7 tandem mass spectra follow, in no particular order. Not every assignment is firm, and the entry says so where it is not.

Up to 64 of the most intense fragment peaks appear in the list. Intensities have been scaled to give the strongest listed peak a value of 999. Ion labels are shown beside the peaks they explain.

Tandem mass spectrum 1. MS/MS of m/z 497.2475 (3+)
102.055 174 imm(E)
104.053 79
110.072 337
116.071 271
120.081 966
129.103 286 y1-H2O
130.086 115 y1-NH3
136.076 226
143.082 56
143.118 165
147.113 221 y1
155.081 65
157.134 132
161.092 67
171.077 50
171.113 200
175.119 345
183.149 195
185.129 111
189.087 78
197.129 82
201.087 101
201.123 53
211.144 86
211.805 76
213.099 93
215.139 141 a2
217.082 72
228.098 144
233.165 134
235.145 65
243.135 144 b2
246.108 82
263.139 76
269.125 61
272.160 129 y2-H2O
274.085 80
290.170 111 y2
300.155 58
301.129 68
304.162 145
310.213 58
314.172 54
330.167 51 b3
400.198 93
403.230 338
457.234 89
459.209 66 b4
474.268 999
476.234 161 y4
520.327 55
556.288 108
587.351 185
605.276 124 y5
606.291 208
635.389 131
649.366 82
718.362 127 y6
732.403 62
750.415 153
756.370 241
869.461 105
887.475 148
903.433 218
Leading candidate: IESEIAELEGEE(me)K
Conf.: uncertain, 40%
Neutral mass: 1488.721 Da

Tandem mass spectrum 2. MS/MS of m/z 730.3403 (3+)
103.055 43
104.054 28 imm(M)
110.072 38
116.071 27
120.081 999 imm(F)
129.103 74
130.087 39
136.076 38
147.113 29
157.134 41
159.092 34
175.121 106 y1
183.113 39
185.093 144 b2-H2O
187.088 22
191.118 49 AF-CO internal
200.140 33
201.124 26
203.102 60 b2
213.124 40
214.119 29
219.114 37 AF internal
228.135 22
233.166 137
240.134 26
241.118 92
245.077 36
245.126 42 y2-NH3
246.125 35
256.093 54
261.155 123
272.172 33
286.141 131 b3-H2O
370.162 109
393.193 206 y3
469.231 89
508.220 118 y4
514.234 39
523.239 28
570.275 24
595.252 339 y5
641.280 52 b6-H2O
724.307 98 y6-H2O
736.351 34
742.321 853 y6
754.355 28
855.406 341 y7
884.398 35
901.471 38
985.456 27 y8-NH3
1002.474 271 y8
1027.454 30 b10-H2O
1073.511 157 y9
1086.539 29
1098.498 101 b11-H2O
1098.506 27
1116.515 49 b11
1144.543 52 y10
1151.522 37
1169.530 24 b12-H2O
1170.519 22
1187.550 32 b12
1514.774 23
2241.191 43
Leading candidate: TTTPEEVGD(me)TAAFLFSDMSR
Conf.: uncertain, 50%
Other contenders: TTTPE(me)EVGDTAAFLFSDMSR (outside chance, 15%); TTTPEE(me)VGDTAAFLFSDMSR (outside chance, 15%)
Neutral mass: 2187.999 Da

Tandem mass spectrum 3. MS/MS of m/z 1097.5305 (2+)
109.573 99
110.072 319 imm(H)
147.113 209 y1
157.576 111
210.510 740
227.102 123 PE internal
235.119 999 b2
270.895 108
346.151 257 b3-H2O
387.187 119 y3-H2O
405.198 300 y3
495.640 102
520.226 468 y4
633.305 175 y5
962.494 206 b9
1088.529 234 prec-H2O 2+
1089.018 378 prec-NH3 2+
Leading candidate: HPETGEVLVNENELIDE(me)DK
Conf.: outside chance, 25%
Other contenders: HPETGEVLVNENELIDED(me)K (outside chance, 15%)
Neutral mass: 2193.046 Da

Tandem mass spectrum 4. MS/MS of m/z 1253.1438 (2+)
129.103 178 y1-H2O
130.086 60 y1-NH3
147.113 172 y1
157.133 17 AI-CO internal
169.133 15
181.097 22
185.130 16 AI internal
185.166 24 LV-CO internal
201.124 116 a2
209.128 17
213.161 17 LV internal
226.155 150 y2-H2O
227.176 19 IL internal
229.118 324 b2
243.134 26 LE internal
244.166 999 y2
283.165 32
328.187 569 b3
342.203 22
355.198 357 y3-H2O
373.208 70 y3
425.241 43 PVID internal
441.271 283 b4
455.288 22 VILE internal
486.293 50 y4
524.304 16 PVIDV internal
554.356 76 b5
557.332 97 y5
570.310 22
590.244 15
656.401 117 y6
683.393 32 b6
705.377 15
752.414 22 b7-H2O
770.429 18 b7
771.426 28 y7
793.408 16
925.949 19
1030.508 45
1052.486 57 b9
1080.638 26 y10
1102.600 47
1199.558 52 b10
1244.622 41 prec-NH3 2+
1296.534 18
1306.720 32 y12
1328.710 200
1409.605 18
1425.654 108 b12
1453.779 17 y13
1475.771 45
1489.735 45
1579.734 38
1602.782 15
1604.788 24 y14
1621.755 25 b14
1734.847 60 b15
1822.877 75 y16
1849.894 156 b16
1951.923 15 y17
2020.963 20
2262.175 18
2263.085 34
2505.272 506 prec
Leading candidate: DLVILESMEFPEPVIDVAIEPK plus a sodium ion in place of a proton (+21.982 Da), site not determined
Conf.: probable, 90%
From protein: Elongation factor G (fusA, P80868) | Residues: 393-414 | Neutral mass: 2504.273 Da

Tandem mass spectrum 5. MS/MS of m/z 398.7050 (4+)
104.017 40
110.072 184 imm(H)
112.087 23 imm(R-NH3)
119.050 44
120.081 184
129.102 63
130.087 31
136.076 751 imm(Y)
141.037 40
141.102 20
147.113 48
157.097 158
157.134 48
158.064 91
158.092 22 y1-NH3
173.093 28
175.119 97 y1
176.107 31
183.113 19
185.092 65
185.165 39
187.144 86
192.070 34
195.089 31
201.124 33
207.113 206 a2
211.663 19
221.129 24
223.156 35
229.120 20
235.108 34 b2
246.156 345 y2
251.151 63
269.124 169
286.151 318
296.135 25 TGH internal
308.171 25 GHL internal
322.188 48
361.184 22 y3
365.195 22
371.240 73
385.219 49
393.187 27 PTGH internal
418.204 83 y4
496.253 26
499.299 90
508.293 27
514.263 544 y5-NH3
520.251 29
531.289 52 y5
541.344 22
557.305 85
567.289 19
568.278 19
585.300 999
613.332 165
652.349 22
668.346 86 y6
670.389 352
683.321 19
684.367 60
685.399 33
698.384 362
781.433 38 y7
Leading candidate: YAPSPTGHLHIGN(deam)AR
Conf.: secure, 99%
From protein: Glutamate--tRNA ligase (gltX, P22250) | Residues: 9-23 | Neutral mass: 1590.791 Da

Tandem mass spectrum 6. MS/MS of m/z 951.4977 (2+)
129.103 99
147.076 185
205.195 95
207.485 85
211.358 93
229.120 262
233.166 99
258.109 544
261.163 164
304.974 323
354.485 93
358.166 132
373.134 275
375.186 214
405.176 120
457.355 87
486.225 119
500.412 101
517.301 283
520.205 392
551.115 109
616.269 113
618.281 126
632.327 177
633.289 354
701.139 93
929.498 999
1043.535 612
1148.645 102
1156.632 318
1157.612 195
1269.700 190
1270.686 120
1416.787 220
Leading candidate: no reliable match
Neutral mass: 1900.981 Da

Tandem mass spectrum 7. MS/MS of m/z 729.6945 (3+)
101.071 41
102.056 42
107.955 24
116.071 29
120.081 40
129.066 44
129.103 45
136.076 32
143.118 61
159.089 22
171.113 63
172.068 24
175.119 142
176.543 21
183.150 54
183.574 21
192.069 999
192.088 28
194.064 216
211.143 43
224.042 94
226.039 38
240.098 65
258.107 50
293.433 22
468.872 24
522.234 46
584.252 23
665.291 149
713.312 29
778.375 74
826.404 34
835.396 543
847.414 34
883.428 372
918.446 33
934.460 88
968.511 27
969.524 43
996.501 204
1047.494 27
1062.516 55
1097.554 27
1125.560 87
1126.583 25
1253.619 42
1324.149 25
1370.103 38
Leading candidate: unidentified
Neutral mass: 2186.062 Da

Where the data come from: The biological material was derived from Bacillus subtilis subsp. subtilis str. 168. The digest was prepared with trypsin. Mass spectrometer: Q Exactive.